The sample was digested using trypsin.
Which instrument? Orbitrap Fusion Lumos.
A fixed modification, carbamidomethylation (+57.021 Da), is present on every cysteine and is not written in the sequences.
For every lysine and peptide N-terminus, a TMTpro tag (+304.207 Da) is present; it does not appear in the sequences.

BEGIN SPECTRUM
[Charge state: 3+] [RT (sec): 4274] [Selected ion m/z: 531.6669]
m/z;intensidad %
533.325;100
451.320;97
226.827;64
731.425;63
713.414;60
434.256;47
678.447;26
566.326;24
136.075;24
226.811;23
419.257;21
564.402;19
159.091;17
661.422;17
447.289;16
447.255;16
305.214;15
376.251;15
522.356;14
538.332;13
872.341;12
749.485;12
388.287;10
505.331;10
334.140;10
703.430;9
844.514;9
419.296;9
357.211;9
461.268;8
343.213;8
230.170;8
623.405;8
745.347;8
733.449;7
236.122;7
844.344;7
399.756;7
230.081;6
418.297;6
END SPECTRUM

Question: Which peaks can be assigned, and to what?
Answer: 451.320 y1, 564.402 y2, 678.447 y3, 749.485 y4, 434.256 b1, 533.325 b2, 731.425 b4, 844.514 b5, 661.422 y3-NH3, 713.414 b4-H2O, 505.331 a2, 703.430 a4, 305.214 intact tag

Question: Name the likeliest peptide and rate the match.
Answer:
1) EVPTIANLK: 99%

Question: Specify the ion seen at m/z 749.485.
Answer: The peak at m/z 749.485 is the ion y4, which here means the last 4 residues (ANLK), charge 1+.